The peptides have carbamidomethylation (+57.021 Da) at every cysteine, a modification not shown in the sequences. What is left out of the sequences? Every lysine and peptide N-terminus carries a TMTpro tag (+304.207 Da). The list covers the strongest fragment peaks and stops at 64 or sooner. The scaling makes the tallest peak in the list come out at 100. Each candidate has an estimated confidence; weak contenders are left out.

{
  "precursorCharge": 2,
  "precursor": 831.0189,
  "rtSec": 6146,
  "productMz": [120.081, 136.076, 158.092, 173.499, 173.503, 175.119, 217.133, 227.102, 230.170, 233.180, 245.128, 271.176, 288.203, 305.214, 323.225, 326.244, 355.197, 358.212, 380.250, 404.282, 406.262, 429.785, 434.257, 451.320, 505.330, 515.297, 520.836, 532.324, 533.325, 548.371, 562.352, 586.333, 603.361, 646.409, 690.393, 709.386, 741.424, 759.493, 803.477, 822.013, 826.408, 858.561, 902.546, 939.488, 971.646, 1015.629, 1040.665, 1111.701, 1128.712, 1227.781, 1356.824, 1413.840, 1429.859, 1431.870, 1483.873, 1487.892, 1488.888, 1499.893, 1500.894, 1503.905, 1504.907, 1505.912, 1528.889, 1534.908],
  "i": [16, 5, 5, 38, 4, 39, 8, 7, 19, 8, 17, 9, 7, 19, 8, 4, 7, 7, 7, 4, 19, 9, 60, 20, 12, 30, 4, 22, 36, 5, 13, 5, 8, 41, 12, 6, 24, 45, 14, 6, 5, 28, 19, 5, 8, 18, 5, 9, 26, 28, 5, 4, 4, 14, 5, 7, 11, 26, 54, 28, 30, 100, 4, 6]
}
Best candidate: EVLLVLSAPFLR 0.99
Mods: only the fixed ones | Elemental formula: C73[13C]7H134N16[15N]2O19 | Calculated mass: 1660.0248 Da | Matched intensity: 54% | Bond coverage: 10 of 11 | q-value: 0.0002 | Source protein: TBC1 domain family member 4 (Tbc1d4, D3ZGN0) | Position in protein: 81-92 | Precursor neutral mass: 1660.023 Da
What each peak is:
- y1, 175.119
- y2, 288.203
- y4, 532.324
- y5, 603.361
- y6, 690.393
- y7, 803.477
- y8, 902.546
- y9, 1015.629
- y10, 1128.712
- y11, 1227.781
- b1, 434.257
- b2, 533.325
- b3, 646.409
- b4, 759.493
- b5, 858.561
- b6, 971.646
- y1-NH3, 158.092
- y2-NH3, 271.176
- y4-NH3, 515.297
- y5-NH3, 586.333
- b7-H2O, 1040.665
- b8-H2O, 1111.701
- a1, 406.262
- a2, 505.330
- precursor-H2O 2+, 822.013
- int(PF-CO), 217.133
- int(PF), 245.128
- int(VLL), 326.244
- int(PFL), 358.212
- imm. F, 120.081
- whole tag, 305.214

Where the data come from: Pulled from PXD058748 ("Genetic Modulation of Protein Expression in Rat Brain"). This sample is of Rattus norvegicus origin. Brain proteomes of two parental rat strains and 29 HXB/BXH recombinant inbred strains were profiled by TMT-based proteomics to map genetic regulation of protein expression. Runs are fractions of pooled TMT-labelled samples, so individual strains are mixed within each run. The sample: material: whole brain. Digest: trypsin. Spectra were acquired by HCD fragmentation; the instrument was Orbitrap Fusion.